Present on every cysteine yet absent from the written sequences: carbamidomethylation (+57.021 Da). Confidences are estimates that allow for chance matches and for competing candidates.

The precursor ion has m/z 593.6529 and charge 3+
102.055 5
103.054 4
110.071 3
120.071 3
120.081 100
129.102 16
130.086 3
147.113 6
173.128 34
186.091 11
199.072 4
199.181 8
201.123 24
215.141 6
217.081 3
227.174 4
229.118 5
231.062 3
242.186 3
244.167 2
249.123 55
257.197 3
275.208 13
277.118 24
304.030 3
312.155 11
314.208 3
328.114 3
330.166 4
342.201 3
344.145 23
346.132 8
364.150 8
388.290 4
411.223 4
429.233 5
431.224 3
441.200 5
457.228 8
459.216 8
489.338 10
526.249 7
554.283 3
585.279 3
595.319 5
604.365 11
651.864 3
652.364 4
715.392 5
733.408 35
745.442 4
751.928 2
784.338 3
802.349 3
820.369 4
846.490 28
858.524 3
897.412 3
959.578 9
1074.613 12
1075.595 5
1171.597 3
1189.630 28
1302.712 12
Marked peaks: y(1) = 147.113, y(2) = 275.208, y(3) = 388.290, y(4) = 489.338, y(5) = 604.365, y(6) = 733.408, y(7) = 846.490, y(8) = 959.578, y(9) = 1074.613, y(10) = 1189.630, y(10)^2 = 595.319, y(11) = 1302.712, y(11)^2 = 651.864, b(2) = 277.118, b(3) = 364.150, b(7) = 820.369, y(1)-H2O = 129.102, y(1)-NH3 = 130.086, y(2)-H2O = 257.197, y(6)-H2O = 715.392, a(2) = 249.123, SL-CO internal = 173.128, ES-H2O internal = 199.072, LI-CO internal = 199.181, SL internal = 201.123, TI internal = 215.141, ES internal = 217.081, LI internal = 227.174, ID internal = 229.118, DD internal = 231.062, IK internal = 242.186, ESL-H2O internal = 312.155, SLI internal = 314.208, ESL internal = 330.166, LID internal = 342.201, IDD internal = 344.145, SLID internal = 429.233, LIDD internal = 457.228, imm. E = 102.055, imm. F = 120.081, y(11)^2 M+1 = 652.364
Likeliest peptide: FESLIDDLIEDTIKK, 0.99
Modifications: none; Formula: C80H131N17O28; Precursor error: +1.1 ppm; Explained intensity: 85%; Bonds covered: 13 of 14; Species: Helicobacter cinaedi; Order taken from the database: F1-E2

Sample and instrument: Species of origin: Helicobacter cinaedi CCUG 18818 = ATCC BAA-847. Experimental condition: strain: ATCC BAA-847. Enzyme: trypsin. The instrument was Q Exactive HF.